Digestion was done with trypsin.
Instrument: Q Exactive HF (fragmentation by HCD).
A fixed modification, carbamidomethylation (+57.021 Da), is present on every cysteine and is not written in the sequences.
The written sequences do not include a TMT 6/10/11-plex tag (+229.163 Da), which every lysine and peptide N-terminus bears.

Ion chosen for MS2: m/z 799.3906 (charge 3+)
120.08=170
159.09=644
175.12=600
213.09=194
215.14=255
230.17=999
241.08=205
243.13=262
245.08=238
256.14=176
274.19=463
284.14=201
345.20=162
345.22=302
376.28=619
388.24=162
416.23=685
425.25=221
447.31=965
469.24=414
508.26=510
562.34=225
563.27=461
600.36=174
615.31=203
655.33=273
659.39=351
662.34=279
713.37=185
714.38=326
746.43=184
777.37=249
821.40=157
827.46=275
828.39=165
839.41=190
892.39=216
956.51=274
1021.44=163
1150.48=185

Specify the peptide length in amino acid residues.
Number of residues: 18.

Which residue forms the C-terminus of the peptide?
Arginine, R.

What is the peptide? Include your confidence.
ADM[Oxidation]VDDEELLELVEM[Oxidation]EVR
Estimated probability: 0.99

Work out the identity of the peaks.
175.12 -> y1, 274.19 -> y2, 416.23 -> b2, 563.27 -> b3, 662.34 -> b4, 777.37 -> b5, 892.39 -> b6, 1021.44 -> b7, 1150.48 -> b8, 615.31 -> y5-CH4SO, 714.38 -> y6-CH4SO, 827.46 -> y7-CH4SO, 956.51 -> y8-CH4SO, 713.37 -> b5-CH4SO, 828.39 -> b6-CH4SO, 388.24 -> a2, 230.17 -> tag ion

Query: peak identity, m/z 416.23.
The signal at m/z 416.23 corresponds to b2, namely the first 2 residues (AD), charge 1+.

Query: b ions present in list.
b2, b3, b4, b5, b6, b7 and b8.